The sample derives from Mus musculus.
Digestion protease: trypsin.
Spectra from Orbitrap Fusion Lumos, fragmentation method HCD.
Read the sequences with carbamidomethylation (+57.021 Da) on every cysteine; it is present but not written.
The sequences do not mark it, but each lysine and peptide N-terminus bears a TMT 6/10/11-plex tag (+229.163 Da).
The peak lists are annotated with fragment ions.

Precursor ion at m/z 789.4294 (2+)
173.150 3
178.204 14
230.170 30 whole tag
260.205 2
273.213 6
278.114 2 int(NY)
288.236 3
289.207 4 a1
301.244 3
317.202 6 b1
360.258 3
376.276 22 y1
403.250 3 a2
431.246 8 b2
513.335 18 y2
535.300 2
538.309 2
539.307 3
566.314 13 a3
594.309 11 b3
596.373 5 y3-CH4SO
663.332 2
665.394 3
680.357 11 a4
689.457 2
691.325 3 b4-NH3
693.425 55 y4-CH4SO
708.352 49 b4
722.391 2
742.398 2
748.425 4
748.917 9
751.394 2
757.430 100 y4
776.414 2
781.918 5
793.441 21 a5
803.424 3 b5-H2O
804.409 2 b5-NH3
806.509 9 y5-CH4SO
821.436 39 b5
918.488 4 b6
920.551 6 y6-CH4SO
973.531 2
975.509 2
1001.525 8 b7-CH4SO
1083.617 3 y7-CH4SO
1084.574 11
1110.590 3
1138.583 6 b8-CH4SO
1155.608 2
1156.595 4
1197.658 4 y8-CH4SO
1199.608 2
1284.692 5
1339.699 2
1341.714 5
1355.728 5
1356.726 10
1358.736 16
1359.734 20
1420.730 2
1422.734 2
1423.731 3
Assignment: SNYNLPM(ox)HK
Confidence: 0.99
Lower-ranked matches: n/a
Error: +0.3 ppm; Intensity explained: 73%; Backbone bonds with an ion: 8 of 8; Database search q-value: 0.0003; From protein: Large ribosomal subunit protein uL4 (Rpl4, Q9D8E6); Species: Mus musculus; Neutral mass: 1576.844 Da; Order not shown by the fragments: none